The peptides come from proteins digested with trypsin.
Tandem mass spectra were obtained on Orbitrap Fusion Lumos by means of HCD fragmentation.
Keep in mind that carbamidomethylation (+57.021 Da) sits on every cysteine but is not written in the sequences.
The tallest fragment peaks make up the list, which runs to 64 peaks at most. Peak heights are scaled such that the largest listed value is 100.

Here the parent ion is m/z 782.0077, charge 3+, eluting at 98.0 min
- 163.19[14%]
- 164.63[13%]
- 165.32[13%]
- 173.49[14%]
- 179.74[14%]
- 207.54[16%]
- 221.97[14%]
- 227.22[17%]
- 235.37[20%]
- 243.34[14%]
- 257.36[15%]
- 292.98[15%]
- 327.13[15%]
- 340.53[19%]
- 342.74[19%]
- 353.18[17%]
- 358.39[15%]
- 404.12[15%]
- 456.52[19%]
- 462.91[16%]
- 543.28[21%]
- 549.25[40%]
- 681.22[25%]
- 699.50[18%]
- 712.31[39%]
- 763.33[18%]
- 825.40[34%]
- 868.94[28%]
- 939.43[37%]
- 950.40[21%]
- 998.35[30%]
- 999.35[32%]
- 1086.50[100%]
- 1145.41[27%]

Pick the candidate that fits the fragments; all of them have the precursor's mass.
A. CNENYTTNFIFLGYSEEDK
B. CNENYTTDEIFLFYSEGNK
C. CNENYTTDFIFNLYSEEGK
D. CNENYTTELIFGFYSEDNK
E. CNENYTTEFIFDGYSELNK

Chosen: C (CNENYTTDFIFNLYSEEGK). In terms of matched b and y ions, the counts are 2 for A, 3 for B, 9 for C, 2 for D and 2 for E.

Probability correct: 0.99
Identified fragments: 404.12 is b3; 549.25 is y5; 681.22 is b5; 712.31 is y6; 825.40 is y7; 939.43 is y8; 998.35 is b8; 999.35 is b8 13C; 1086.50 is y9; 1145.41 is b9